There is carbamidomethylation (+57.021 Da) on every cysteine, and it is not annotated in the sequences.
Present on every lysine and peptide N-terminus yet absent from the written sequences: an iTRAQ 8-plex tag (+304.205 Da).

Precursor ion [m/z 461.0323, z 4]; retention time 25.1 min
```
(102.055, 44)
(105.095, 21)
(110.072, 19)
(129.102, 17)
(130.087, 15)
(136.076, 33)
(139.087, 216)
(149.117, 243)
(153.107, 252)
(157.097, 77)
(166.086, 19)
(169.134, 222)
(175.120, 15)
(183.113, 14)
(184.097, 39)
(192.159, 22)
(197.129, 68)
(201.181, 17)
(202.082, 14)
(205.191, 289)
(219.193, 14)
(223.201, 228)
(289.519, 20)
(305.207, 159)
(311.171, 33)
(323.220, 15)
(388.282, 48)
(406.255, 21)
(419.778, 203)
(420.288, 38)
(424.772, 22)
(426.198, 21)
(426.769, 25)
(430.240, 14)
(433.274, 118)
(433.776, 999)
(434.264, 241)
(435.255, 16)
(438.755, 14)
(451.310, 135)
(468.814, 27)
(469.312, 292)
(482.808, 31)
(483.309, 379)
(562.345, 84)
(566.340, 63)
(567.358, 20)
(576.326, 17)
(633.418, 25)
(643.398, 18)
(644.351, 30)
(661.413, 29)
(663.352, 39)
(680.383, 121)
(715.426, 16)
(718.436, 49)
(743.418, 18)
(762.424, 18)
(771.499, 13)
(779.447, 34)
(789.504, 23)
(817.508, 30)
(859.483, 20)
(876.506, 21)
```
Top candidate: EKVPVNDK
Reliability: confident, 99%
PTMs: only the fixed ones
Theoretical neutral mass: 1840.1186 Da
Precursor error: -10.0 ppm
Backbone bonds with an ion: 6 of 7
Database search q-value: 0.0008
Neutral mass: 1840.100 Da
Residues whose order the peaks leave open: E1-K2
Fragment ions: 102.055 [imm E] | 311.171 [internal PVN] | 406.255 [a1] | 424.772 [b2-H2O^2] | 426.198 [internal PVND] | 430.240 [y5-NH3^2] | 433.776 [b2^2] | 438.755 [y5^2] | 451.310 [y1] | 483.309 [b3^2] | 566.340 [y2] | 663.352 [y3-NH3] | 680.383 [y3] | 762.424 [y4-NH3] | 779.447 [y4] | 859.483 [y5-NH3] | 876.506 [y5]

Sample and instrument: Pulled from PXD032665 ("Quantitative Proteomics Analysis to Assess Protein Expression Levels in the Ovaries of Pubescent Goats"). Species: Capra hircus. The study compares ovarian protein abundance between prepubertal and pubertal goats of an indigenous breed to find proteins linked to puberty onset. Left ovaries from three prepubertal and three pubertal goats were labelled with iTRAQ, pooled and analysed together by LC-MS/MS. Sample details: strain: Anhui white goat; material: ovary; itraq mix: prepubertal and pubertal ovaries. The proteins had been digested by trypsin. The mass spectrometer used for acquisition was Q Exactive HF.